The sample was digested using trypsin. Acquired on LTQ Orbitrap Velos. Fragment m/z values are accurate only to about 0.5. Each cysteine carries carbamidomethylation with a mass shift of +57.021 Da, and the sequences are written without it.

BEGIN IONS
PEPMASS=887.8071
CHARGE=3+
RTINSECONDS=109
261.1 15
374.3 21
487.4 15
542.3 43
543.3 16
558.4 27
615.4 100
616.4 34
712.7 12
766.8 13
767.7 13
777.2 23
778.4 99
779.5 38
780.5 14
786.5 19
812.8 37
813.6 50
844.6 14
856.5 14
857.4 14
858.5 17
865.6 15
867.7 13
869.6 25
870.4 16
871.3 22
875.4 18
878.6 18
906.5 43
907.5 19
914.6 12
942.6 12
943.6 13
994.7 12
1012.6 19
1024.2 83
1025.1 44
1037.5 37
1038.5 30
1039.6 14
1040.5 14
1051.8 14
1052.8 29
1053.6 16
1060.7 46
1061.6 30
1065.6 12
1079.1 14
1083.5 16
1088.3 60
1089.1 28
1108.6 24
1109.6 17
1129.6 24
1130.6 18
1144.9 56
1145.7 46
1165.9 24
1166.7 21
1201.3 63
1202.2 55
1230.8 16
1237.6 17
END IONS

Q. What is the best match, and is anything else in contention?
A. FIAPLPFQNTPVVEAMQYGALLGGK
Certainty: 0.99

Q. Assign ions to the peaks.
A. 261.1 (y3 or b2); 374.3 (y4); 487.4 (y5); 542.3 (b5); 543.3 (b5 isotope); 558.4 (y6); 615.4 (y7); 616.4 (y7 isotope); 766.8 (y15^2+); 778.4 (y8); 779.5 (y8 isotope); 786.5 (b7); 812.8 (b15^2+); 865.6 (y17-H2O^2+); 869.6 (b16-H2O^2+); 878.6 (b16^2+); 906.5 (y9); 907.5 (y9 isotope); 914.6 (b8); 942.6 (b17^2+); 1024.2 (b18^2+); 1037.5 (y10); 1038.5 (y10 isotope); 1052.8 (b19^2+); 1060.7 (y20^2+); 1079.1 (b20-H2O^2+); 1088.3 (b20^2+); 1108.6 (y11); 1109.6 (y11 isotope); 1129.6 (b10); 1130.6 (b10 isotope); 1144.9 (b21^2+); 1165.9 (y22^2+); 1201.3 (y23^2+ or b22^2+); 1237.6 (y12)

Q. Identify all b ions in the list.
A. b5, b7, b8, b10, b15, b16, b17, b18, b19, b20 and b21.

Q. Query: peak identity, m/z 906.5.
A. For m/z 906.5, the assignment is y9: the last 9 residues (QYGALLGGK), charge 1+.

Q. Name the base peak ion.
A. You are looking at y7 at m/z 615.4, which corresponds to the last 7 residues (GALLGGK), charge 1+.